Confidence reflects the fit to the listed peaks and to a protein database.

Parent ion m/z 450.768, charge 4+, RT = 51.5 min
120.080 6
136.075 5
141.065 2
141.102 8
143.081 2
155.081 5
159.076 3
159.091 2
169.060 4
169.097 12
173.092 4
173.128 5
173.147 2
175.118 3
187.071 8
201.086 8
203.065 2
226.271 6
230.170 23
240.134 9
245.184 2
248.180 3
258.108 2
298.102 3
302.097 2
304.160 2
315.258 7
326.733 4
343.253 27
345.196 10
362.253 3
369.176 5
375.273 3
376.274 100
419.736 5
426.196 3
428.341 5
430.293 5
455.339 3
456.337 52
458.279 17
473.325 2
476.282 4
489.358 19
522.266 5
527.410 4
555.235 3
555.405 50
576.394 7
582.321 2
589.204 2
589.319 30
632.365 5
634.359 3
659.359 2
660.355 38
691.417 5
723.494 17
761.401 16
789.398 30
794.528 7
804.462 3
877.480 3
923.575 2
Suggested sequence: (+229.16)-LLVPAAEGEDSLK(+229.16)
Reliability: 99%
Mods: a TMT 6/10/11-plex tag on the N-terminus and a TMT 6/10/11-plex tag on K13
Monoisotopic mass: 1799.0446 Da
Cleavages seen: 10 of 12
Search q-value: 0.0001
Neutral mass: 1799.043 Da
Annotation: 141.102 = internal PA-CO; 143.081 = internal AA; 159.076 = internal EG-CO; 169.060 = internal EG-H2O; 169.097 = internal PA; 173.092 = internal AE-CO; 187.071 = internal EG; 201.086 = internal AE; 203.065 = internal DS; 230.170 = intact tag; 240.134 = internal PAA; 245.184 = y2^2; 258.108 = internal AEG; 302.097 = internal GED; 315.258 = a1; 343.253 = b1; 369.176 = internal PAAE; 376.274 = y1; 426.196 = internal PAAEG; 428.341 = a2; 456.337 = b2; 489.358 = y2; 527.410 = a3; 555.235 = internal PAAEGE; 555.405 = b3; 576.394 = y3; 691.417 = y4; 723.494 = b5; 794.528 = b6; 877.480 = y6; 923.575 = b7

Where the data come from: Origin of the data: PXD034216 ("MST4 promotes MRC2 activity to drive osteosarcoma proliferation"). The sample was taken from Homo sapiens. Experimental condition: strain: SaOS-2; material: osteosarcoma cells; tmt mix: MST4 overexpression and empty vector control, three replicates each. For digestion, trypsin was used. Mass spectrometer Orbitrap Fusion, fragmentation HCD.